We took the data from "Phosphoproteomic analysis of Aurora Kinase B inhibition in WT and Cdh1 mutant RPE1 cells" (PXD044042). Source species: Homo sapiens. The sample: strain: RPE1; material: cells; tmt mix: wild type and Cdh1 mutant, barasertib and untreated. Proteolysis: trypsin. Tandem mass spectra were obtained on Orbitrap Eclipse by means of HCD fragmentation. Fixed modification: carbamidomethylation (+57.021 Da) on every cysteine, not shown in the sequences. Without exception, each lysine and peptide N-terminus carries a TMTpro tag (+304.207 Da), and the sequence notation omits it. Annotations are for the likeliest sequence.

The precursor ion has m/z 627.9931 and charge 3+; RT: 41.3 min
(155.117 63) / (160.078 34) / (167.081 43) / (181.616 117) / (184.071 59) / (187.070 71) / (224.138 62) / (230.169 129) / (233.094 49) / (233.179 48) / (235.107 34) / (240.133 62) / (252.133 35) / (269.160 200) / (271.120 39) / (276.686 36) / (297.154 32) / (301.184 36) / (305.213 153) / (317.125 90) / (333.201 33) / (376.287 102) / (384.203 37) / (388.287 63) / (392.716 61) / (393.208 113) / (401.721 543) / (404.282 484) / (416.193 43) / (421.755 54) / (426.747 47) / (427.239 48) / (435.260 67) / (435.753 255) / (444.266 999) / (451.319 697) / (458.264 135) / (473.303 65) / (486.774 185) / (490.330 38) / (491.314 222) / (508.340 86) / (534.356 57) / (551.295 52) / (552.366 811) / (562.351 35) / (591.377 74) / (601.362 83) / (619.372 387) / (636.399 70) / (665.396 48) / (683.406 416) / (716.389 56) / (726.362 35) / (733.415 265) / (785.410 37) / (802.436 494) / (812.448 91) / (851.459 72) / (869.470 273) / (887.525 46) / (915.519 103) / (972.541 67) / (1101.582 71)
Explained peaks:
ion	m/z
y1	451.319
y2	552.366
y2^2	276.686
y3	683.406
y4	812.448
y5	869.470
b1	404.282
b2	491.314
b3	619.372
b4	733.415
y2-H2O	534.356
y3-H2O	665.396
y3-H2O^2	333.201
y5-H2O	851.459
b2-H2O	473.303
b3-H2O	601.362
b4-NH3	716.389
b5-H3PO4	802.436
b6-H3PO4	915.519
b7-H3PO4	972.541
b8-H3PO4	1101.582
a1	376.287
a3	591.377
internal GE	187.070
internal MT	233.094
cleaved tag	305.213
Top hit: VSQNS[Phospho]LGEMTK (near certain, 99%)
Mods: phosphorylation on S5; Molecular formula: C64[13C]14H135N16[15N]4O28PS; Calculated mass: 1880.9564 Da; Precursor error: +0.6 ppm; Bond coverage: 9 of 10; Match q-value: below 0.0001; Source protein: Kinase D-interacting substrate of 220 kDa (KIDINS220, Q9ULH0); Location: 881-891; Organism: Homo sapiens; Observed mass: 1880.957 Da